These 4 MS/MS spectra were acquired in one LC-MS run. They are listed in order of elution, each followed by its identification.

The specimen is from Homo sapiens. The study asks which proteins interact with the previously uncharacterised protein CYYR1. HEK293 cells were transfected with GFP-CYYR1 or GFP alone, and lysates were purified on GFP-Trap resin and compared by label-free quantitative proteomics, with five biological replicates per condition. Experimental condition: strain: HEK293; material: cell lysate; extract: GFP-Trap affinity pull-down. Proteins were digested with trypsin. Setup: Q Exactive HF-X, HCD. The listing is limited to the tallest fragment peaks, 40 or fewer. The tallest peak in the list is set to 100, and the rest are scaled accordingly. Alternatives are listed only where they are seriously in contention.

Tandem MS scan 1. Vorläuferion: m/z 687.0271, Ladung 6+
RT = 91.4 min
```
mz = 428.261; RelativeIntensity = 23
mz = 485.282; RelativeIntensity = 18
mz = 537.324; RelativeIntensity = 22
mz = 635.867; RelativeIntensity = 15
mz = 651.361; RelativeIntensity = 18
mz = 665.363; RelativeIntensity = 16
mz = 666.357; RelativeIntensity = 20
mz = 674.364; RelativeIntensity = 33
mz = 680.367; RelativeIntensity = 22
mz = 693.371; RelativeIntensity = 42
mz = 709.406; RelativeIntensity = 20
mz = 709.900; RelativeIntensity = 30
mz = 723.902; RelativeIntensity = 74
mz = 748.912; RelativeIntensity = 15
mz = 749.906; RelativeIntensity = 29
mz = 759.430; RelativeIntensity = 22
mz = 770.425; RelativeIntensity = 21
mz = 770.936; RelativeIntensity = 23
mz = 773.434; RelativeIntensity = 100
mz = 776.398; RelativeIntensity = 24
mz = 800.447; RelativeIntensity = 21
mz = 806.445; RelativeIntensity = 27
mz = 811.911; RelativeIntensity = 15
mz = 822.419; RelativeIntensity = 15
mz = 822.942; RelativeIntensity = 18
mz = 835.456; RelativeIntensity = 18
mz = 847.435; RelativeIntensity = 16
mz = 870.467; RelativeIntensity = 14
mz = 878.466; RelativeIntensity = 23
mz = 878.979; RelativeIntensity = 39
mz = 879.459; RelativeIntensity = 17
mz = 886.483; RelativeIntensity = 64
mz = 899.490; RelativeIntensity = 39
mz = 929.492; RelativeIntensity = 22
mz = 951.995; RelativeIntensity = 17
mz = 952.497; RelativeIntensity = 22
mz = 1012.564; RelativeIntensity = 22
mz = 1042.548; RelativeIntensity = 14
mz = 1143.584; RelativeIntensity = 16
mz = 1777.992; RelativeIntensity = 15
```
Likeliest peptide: GAFPPRGPRPVQSVVPEMEESGAQLLLEMLTFNPHKR with an M+2 precursor (confidence 0.90)
Mods: none
Molecular formula: C183H292N52O52S2
Measured neutral mass: 4116.119 Da (M+2 peak)
Identified fragments:
```
mz = 428.261; RelativeIntensity = 23; assignment = ?
mz = 485.282; RelativeIntensity = 18; assignment = ?
mz = 537.324; RelativeIntensity = 22; assignment = y4
mz = 635.867; RelativeIntensity = 15; assignment = ?
mz = 651.361; RelativeIntensity = 18; assignment = y5
mz = 665.363; RelativeIntensity = 16; assignment = b7-18
mz = 666.357; RelativeIntensity = 20; assignment = ?
mz = 674.364; RelativeIntensity = 33; assignment = b13(2+)
mz = 680.367; RelativeIntensity = 22; assignment = ?
mz = 693.371; RelativeIntensity = 42; assignment = y11(2+)
mz = 709.406; RelativeIntensity = 20; assignment = ?
mz = 709.900; RelativeIntensity = 30; assignment = ?
mz = 723.902; RelativeIntensity = 74; assignment = b14(2+)
mz = 748.912; RelativeIntensity = 15; assignment = ?
mz = 749.906; RelativeIntensity = 29; assignment = y12(2+)
mz = 759.430; RelativeIntensity = 22; assignment = ?
mz = 770.425; RelativeIntensity = 21; assignment = ?
mz = 770.936; RelativeIntensity = 23; assignment = ?
mz = 773.434; RelativeIntensity = 100; assignment = b15(2+)
mz = 776.398; RelativeIntensity = 24; assignment = ?
mz = 800.447; RelativeIntensity = 21; assignment = ?
mz = 806.445; RelativeIntensity = 27; assignment = y13(2+)
mz = 811.911; RelativeIntensity = 15; assignment = ?
mz = 822.419; RelativeIntensity = 15; assignment = ?
mz = 822.942; RelativeIntensity = 18; assignment = ?
mz = 835.456; RelativeIntensity = 18; assignment = ?
mz = 847.435; RelativeIntensity = 16; assignment = ?
mz = 870.467; RelativeIntensity = 14; assignment = ?
mz = 878.466; RelativeIntensity = 23; assignment = ?
mz = 878.979; RelativeIntensity = 39; assignment = ?
mz = 879.459; RelativeIntensity = 17; assignment = ?
mz = 886.483; RelativeIntensity = 64; assignment = b17(2+)
mz = 899.490; RelativeIntensity = 39; assignment = y7
mz = 929.492; RelativeIntensity = 22; assignment = ?
mz = 951.995; RelativeIntensity = 17; assignment = b18(2+)
mz = 952.497; RelativeIntensity = 22; assignment = y25(3+)
mz = 1012.564; RelativeIntensity = 22; assignment = y8
mz = 1042.548; RelativeIntensity = 14; assignment = y18(2+)
mz = 1143.584; RelativeIntensity = 16; assignment = ?
mz = 1777.992; RelativeIntensity = 15; assignment = ?
```

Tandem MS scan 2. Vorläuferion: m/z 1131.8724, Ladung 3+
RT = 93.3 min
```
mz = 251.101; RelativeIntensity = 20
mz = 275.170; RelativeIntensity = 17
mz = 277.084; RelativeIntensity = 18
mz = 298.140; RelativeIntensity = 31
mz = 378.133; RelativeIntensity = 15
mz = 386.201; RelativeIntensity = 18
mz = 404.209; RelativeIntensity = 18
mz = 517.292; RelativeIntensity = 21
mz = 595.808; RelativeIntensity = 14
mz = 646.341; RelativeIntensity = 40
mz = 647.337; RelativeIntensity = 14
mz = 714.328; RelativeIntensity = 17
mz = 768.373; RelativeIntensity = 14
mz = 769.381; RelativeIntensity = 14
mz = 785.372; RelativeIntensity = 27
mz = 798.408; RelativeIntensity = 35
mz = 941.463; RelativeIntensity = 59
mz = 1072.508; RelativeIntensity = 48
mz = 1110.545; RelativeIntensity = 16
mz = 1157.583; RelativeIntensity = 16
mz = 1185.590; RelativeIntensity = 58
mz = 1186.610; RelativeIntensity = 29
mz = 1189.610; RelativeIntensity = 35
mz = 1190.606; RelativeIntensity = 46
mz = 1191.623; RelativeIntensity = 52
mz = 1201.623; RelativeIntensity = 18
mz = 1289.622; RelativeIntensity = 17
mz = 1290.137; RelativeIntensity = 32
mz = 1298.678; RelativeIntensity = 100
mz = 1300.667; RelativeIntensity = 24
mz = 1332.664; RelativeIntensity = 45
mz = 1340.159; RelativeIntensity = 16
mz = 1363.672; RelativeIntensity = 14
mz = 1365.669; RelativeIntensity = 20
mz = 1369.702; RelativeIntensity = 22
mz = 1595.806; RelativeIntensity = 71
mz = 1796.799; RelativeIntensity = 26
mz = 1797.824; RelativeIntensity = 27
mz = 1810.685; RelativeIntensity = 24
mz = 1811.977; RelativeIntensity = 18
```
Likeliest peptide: AERDELAGVMIFSTM[Oxidation]EPEAPDLDLVEIEQK with an M+2 precursor (confidence 0.90)
Mods: oxidation on M15
Molecular formula: C146H235N35O53S2
Measured neutral mass: 3392.595 Da (M+2 peak)
Identified fragments:
```
mz = 251.101; RelativeIntensity = 20; assignment = ?
mz = 275.170; RelativeIntensity = 17; assignment = y2
mz = 277.084; RelativeIntensity = 18; assignment = internal M[Oxidation]E
mz = 298.140; RelativeIntensity = 31; assignment = internal PEA
mz = 378.133; RelativeIntensity = 15; assignment = internal TM[Oxidation]E
mz = 386.201; RelativeIntensity = 18; assignment = y3-18
mz = 404.209; RelativeIntensity = 18; assignment = y3
mz = 517.292; RelativeIntensity = 21; assignment = y4
mz = 595.808; RelativeIntensity = 14; assignment = ?
mz = 646.341; RelativeIntensity = 40; assignment = y5
mz = 647.337; RelativeIntensity = 14; assignment = ?
mz = 714.328; RelativeIntensity = 17; assignment = b6
mz = 768.373; RelativeIntensity = 14; assignment = ?
mz = 769.381; RelativeIntensity = 14; assignment = ?
mz = 785.372; RelativeIntensity = 27; assignment = b7
mz = 798.408; RelativeIntensity = 35; assignment = y14(2+)
mz = 941.463; RelativeIntensity = 59; assignment = b9
mz = 1072.508; RelativeIntensity = 48; assignment = b10
mz = 1110.545; RelativeIntensity = 16; assignment = ?
mz = 1157.583; RelativeIntensity = 16; assignment = ?
mz = 1185.590; RelativeIntensity = 58; assignment = b11
mz = 1186.610; RelativeIntensity = 29; assignment = ?
mz = 1189.610; RelativeIntensity = 35; assignment = ?
mz = 1190.606; RelativeIntensity = 46; assignment = ?
mz = 1191.623; RelativeIntensity = 52; assignment = ?
mz = 1201.623; RelativeIntensity = 18; assignment = y10
mz = 1289.622; RelativeIntensity = 17; assignment = ?
mz = 1290.137; RelativeIntensity = 32; assignment = ?
mz = 1298.678; RelativeIntensity = 100; assignment = y11
mz = 1300.667; RelativeIntensity = 24; assignment = ?
mz = 1332.664; RelativeIntensity = 45; assignment = b12
mz = 1340.159; RelativeIntensity = 16; assignment = ?
mz = 1363.672; RelativeIntensity = 14; assignment = ?
mz = 1365.669; RelativeIntensity = 20; assignment = ?
mz = 1369.702; RelativeIntensity = 22; assignment = y12
mz = 1595.806; RelativeIntensity = 71; assignment = y14
mz = 1796.799; RelativeIntensity = 26; assignment = b16
mz = 1797.824; RelativeIntensity = 27; assignment = ?
mz = 1810.685; RelativeIntensity = 24; assignment = ?
mz = 1811.977; RelativeIntensity = 18; assignment = ?
```

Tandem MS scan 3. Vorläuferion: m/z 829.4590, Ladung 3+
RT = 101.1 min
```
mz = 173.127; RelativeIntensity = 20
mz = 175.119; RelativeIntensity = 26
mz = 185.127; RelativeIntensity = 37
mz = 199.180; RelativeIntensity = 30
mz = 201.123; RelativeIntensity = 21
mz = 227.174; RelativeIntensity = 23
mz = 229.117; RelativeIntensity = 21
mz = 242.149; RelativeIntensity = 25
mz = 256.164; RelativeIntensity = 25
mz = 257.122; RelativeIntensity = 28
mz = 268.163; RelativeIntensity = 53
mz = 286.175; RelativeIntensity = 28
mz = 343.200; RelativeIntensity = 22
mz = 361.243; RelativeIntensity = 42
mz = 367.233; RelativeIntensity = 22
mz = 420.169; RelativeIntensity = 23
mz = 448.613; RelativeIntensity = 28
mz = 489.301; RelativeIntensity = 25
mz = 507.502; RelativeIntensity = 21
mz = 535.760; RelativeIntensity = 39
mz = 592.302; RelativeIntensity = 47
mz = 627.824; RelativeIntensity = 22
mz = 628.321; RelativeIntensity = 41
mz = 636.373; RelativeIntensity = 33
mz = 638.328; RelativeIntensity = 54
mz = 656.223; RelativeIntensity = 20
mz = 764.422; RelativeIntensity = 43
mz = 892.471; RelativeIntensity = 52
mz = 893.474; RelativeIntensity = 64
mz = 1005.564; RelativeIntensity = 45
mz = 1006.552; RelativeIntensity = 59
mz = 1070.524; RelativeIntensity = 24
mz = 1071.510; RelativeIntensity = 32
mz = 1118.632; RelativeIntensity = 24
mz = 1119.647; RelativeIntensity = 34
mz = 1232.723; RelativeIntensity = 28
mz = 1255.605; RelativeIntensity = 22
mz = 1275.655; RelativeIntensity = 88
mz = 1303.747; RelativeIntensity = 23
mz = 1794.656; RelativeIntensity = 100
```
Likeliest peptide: AALSSQQQQQLALLLQ[Deamidated]QFQTLK (confidence 0.95)
Mods: deamidation on Q16
Molecular formula: C110H184N30O35
Mass error: +0.5 ppm
Measured neutral mass: 2485.355 Da
Identified fragments:
```
mz = 173.127; RelativeIntensity = 20; assignment = ?
mz = 175.119; RelativeIntensity = 26; assignment = ?
mz = 185.127; RelativeIntensity = 37; assignment = ?
mz = 199.180; RelativeIntensity = 30; assignment = ?
mz = 201.123; RelativeIntensity = 21; assignment = ?
mz = 227.174; RelativeIntensity = 23; assignment = ?
mz = 229.117; RelativeIntensity = 21; assignment = ?
mz = 242.149; RelativeIntensity = 25; assignment = ?
mz = 256.164; RelativeIntensity = 25; assignment = b3
mz = 257.122; RelativeIntensity = 28; assignment = ?
mz = 268.163; RelativeIntensity = 53; assignment = ?
mz = 286.175; RelativeIntensity = 28; assignment = ?
mz = 343.200; RelativeIntensity = 22; assignment = b4
mz = 361.243; RelativeIntensity = 42; assignment = y3
mz = 367.233; RelativeIntensity = 22; assignment = ?
mz = 420.169; RelativeIntensity = 23; assignment = ?
mz = 448.613; RelativeIntensity = 28; assignment = ?
mz = 489.301; RelativeIntensity = 25; assignment = y4
mz = 507.502; RelativeIntensity = 21; assignment = ?
mz = 535.760; RelativeIntensity = 39; assignment = ?
mz = 592.302; RelativeIntensity = 47; assignment = ?
mz = 627.824; RelativeIntensity = 22; assignment = ?
mz = 628.321; RelativeIntensity = 41; assignment = ?
mz = 636.373; RelativeIntensity = 33; assignment = y5
mz = 638.328; RelativeIntensity = 54; assignment = ?
mz = 656.223; RelativeIntensity = 20; assignment = ?
mz = 764.422; RelativeIntensity = 43; assignment = y6
mz = 892.471; RelativeIntensity = 52; assignment = ?
mz = 893.474; RelativeIntensity = 64; assignment = y7
mz = 1005.564; RelativeIntensity = 45; assignment = ?
mz = 1006.552; RelativeIntensity = 59; assignment = y8
mz = 1070.524; RelativeIntensity = 24; assignment = b10
mz = 1071.510; RelativeIntensity = 32; assignment = ?
mz = 1118.632; RelativeIntensity = 24; assignment = ?
mz = 1119.647; RelativeIntensity = 34; assignment = y9
mz = 1232.723; RelativeIntensity = 28; assignment = y10
mz = 1255.605; RelativeIntensity = 22; assignment = ?
mz = 1275.655; RelativeIntensity = 88; assignment = ?
mz = 1303.747; RelativeIntensity = 23; assignment = y11
mz = 1794.656; RelativeIntensity = 100; assignment = ?
```

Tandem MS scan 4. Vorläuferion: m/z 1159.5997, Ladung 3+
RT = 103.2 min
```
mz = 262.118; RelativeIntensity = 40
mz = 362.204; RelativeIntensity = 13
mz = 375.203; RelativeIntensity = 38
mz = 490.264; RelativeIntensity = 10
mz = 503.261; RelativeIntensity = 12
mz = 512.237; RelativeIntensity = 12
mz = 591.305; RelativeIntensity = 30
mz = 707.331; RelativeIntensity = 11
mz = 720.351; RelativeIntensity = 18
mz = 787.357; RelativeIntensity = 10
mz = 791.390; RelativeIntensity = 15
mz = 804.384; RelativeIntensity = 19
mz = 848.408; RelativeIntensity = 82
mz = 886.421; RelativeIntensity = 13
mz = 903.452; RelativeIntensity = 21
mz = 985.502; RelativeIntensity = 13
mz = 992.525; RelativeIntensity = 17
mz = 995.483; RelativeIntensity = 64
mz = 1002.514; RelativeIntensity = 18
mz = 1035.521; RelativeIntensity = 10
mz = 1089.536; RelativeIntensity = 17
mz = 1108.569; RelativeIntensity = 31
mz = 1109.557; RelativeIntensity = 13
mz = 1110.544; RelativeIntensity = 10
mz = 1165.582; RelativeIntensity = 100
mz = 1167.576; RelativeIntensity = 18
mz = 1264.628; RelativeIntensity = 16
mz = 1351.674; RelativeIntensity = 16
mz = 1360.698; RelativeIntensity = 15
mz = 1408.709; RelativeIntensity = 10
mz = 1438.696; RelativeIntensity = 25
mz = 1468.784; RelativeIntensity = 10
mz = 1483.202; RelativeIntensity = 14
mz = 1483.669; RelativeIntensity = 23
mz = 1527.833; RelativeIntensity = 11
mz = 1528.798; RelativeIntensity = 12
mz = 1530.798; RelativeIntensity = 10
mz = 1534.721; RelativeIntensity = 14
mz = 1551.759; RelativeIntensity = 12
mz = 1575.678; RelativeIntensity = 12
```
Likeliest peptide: NFIQTEAVVSKPFSLFDLSSVGLFGAETQQSK with an M+2 precursor (confidence 0.99)
Mods: none
Molecular formula: C158H244N38O50
Measured neutral mass: 3475.777 Da (M+2 peak)
Identified fragments:
```
mz = 262.118; RelativeIntensity = 40; assignment = b2
mz = 362.204; RelativeIntensity = 13; assignment = y3
mz = 375.203; RelativeIntensity = 38; assignment = b3
mz = 490.264; RelativeIntensity = 10; assignment = y4
mz = 503.261; RelativeIntensity = 12; assignment = b4
mz = 512.237; RelativeIntensity = 12; assignment = ?
mz = 591.305; RelativeIntensity = 30; assignment = y5
mz = 707.331; RelativeIntensity = 11; assignment = ?
mz = 720.351; RelativeIntensity = 18; assignment = y6
mz = 787.357; RelativeIntensity = 10; assignment = b7-17
mz = 791.390; RelativeIntensity = 15; assignment = y7
mz = 804.384; RelativeIntensity = 19; assignment = b7
mz = 848.408; RelativeIntensity = 82; assignment = y8
mz = 886.421; RelativeIntensity = 13; assignment = b8-17
mz = 903.452; RelativeIntensity = 21; assignment = b8
mz = 985.502; RelativeIntensity = 13; assignment = b9-17
mz = 992.525; RelativeIntensity = 17; assignment = ?
mz = 995.483; RelativeIntensity = 64; assignment = y9
mz = 1002.514; RelativeIntensity = 18; assignment = b9
mz = 1035.521; RelativeIntensity = 10; assignment = ?
mz = 1089.536; RelativeIntensity = 17; assignment = b10
mz = 1108.569; RelativeIntensity = 31; assignment = y10
mz = 1109.557; RelativeIntensity = 13; assignment = ?
mz = 1110.544; RelativeIntensity = 10; assignment = ?
mz = 1165.582; RelativeIntensity = 100; assignment = y11
mz = 1167.576; RelativeIntensity = 18; assignment = ?
mz = 1264.628; RelativeIntensity = 16; assignment = ?
mz = 1351.674; RelativeIntensity = 16; assignment = y13
mz = 1360.698; RelativeIntensity = 15; assignment = ?
mz = 1408.709; RelativeIntensity = 10; assignment = ?
mz = 1438.696; RelativeIntensity = 25; assignment = y14
mz = 1468.784; RelativeIntensity = 10; assignment = ?
mz = 1483.202; RelativeIntensity = 14; assignment = ?
mz = 1483.669; RelativeIntensity = 23; assignment = ?
mz = 1527.833; RelativeIntensity = 11; assignment = ?
mz = 1528.798; RelativeIntensity = 12; assignment = ?
mz = 1530.798; RelativeIntensity = 10; assignment = b14-18
mz = 1534.721; RelativeIntensity = 14; assignment = ?
mz = 1551.759; RelativeIntensity = 12; assignment = ?
mz = 1575.678; RelativeIntensity = 12; assignment = ?
```